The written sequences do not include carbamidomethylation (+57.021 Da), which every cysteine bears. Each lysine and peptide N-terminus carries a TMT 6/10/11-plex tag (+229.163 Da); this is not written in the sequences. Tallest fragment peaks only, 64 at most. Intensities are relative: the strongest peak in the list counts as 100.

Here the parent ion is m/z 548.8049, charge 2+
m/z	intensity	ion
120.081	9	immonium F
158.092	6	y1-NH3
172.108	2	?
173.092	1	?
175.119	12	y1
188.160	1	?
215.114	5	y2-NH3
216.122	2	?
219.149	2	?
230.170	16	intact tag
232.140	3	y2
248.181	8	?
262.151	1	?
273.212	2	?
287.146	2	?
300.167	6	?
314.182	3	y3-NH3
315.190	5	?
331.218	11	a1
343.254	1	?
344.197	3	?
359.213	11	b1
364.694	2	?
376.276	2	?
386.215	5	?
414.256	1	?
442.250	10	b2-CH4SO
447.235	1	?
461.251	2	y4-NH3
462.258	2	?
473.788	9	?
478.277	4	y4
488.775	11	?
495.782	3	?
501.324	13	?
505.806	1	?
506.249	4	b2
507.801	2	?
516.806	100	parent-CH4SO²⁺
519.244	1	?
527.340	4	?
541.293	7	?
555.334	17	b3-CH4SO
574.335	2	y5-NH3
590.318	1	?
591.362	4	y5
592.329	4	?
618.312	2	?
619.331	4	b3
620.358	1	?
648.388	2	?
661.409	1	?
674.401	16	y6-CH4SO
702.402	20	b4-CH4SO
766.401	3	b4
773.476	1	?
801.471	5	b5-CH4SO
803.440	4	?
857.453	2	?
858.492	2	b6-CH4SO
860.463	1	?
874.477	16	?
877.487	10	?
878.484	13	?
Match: EM(ox)IFVGR
Estimated confidence: secure
Could also be: none found
Modifications: oxidation on M2; Theoretical neutral mass: 1095.5950 Da; Precursor error: +0.3 ppm; Share of listed intensity explained: 63%; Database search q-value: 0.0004; Protein's organism: Rattus norvegicus; Residues the ladder does not order: none

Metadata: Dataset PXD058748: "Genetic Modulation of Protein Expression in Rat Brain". Source organism: Rattus norvegicus. Conditions of this sample: material: whole brain. Proteolysis: trypsin. Peptides were fragmented with HCD and the spectra were recorded on Orbitrap Fusion.